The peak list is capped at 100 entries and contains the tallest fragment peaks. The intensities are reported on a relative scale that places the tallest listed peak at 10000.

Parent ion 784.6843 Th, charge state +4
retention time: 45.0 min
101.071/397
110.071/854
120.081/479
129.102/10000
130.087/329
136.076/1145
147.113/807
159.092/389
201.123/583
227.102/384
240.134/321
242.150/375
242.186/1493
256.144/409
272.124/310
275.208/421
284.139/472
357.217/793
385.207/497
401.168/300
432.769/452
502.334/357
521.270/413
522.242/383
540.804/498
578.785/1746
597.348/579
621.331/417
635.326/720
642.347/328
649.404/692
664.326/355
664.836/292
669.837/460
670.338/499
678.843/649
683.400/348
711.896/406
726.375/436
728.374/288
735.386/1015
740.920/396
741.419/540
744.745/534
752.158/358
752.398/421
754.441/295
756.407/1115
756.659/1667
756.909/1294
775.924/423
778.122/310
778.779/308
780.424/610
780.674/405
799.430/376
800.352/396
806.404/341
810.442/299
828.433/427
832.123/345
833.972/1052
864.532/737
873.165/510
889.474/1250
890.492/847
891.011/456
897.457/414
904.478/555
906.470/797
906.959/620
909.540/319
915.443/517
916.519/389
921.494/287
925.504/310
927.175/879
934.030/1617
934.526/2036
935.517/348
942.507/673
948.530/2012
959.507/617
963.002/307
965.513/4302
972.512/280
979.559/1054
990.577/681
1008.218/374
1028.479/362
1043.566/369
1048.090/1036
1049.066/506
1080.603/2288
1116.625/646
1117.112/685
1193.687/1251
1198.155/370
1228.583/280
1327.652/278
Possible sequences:
#1 LKDLGDVYHDISLVSSSLLTDSKFGGLKK	probable
Modified residues: none; Precursor error: +6.9 ppm; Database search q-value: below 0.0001; Protein match: Verru_Chthon cassette protein A (Amuc_0172, B2ULX2); Residues: 297-325; Taxon: Akkermansia muciniphila; Observed mass: 3134.708 Da; Residues the ladder does not order: G5-D6, V14-S15, S16-L18, S22-K23, G25-L27
Peak annotations: 147.113 is y1, 275.208 is y2, 502.334 is y5, 649.404 is y6, 864.532 is y8, 432.769 is y8++, 979.559 is y9, 1080.603 is y10, 540.804 is y10++, 1193.687 is y11, 597.348 is y11++, 740.920 is y14++, 833.972 is y16++, 934.030 is y18++, 990.577 is y19++, 1048.090 is y20++, 1116.625 is y21++, 744.745 is y21+++, 1198.155 is y22++, 832.123 is y23+++, 889.474 is y25+++, 927.175 is y26+++, 965.513 is y27+++, 1008.218 is y28+++, 756.407 is y28++++, 242.186 is b2, 357.217 is b3, 642.347 is b6, 741.419 is b7, 904.478 is b8, 521.270 is b9++, 578.785 is b10++, 635.326 is b11++, 678.843 is b12++, 735.386 is b13++, 828.433 is b15++, 129.102 is y1-H2O, 130.087 is y1-NH3, 669.837 is b12-H2O++, 670.338 is b12-NH3++, 726.375 is b13-H2O++, 906.470 is b17-H2O++, 906.959 is b17-NH3++, 963.002 is b18-H2O++, 780.424 is p-NH3++++, 201.123 is IS internal, 272.124 is GDV internal, 385.207 is LGDV internal, 401.168 is DLGD internal, 110.071 is Imm-H, 120.081 is Imm-F, 136.076 is Imm-Y, 756.659 is y28++++ 13C, 756.909 is y28++++ 13C2, 780.674 is p-NH3++++ 13C, 934.526 is y18++ 13C

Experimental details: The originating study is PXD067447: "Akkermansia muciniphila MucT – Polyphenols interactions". Source organism: Akkermansia muciniphila ATCC BAA-835. Experimental condition: strain: MucT (ATCC BAA-835); material: cells; medium: basal medium; treatment: vehicle control; time: 21 h. Digestion of the proteins employed trypsin. MS2 spectra: HCD, acquired on Orbitrap Exploris 480.